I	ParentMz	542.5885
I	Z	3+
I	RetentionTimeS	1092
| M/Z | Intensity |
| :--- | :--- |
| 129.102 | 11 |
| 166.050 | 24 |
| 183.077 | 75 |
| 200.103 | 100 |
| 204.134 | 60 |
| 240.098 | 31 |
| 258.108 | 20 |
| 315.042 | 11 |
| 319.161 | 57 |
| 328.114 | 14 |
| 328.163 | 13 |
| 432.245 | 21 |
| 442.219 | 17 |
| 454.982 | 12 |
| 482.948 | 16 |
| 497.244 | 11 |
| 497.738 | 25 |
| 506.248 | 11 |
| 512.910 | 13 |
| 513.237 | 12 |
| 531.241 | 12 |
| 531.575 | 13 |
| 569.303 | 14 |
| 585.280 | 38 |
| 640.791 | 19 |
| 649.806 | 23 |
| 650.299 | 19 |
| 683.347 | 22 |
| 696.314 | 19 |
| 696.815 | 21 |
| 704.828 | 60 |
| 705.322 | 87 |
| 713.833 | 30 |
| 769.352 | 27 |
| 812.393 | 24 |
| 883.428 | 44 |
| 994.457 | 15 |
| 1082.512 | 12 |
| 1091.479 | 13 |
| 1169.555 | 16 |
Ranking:
* AQQESAQAENHLN[+0.9840]GK - 99%
Mods: deamidation on N13 | Theoretical neutral mass: 1624.7441 Da | Cleavages seen: 12 of 14 | Protein's organism: Homo sapiens | Order not shown by the fragments: A1-Q2, G14-K15
Fragment annotation:
- y1-H2O, 129.10
- b2-NH3, 183.08
- b2, 200.10
- y2, 204.13
- int QE-H2O, 240.10
- int QE, 258.11
- y3, 319.16
- b3, 328.16
- y4, 432.25
- y8 2+, 442.22
- y9-H2O 2+, 497.24
- y9-NH3 2+, 497.74
- y9 2+, 506.25
- y5, 569.30
- y11 2+, 585.28
- y12-H2O 2+, 640.79
- y12 2+, 649.81
- y6, 683.35
- y13-H2O 2+, 704.83
- y13-NH3 2+, 705.32
- y13 2+, 713.83
- y14-NH3 2+, 769.35
- y7, 812.39
- y8, 883.43
- y9-NH3, 994.46
- y10, 1082.51
- y11, 1169.56

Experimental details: The sample analysed here came from Homo sapiens. The sample was digested using trypsin. Fragmentation was done with HCD.